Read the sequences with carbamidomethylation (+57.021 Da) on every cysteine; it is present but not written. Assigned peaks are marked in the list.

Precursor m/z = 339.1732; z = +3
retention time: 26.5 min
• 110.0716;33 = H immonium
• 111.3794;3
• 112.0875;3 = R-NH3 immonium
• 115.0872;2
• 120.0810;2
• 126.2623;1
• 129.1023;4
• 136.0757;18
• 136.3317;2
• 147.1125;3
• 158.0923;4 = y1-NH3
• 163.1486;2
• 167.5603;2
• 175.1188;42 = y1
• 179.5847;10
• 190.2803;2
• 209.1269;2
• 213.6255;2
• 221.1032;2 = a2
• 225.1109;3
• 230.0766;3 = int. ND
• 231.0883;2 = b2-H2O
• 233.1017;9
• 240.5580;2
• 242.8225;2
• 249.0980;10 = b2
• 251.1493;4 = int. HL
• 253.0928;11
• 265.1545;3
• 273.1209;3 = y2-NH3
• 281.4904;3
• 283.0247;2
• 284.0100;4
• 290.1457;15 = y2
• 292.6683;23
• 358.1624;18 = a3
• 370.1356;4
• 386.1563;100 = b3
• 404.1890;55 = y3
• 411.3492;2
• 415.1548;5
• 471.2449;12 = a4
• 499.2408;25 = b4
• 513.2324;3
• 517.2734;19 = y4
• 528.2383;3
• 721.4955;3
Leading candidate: (pyro)-QHHLLNDR
Match probability: 0.99
Cleavages seen: 6 of 7
Protein: Hamartin (TSC1, Q92574)
Precursor neutral mass: 1014.498 Da

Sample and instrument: This sample is of Homo sapiens origin. Digestion of the proteins employed trypsin. Ion dissociation was performed by HCD.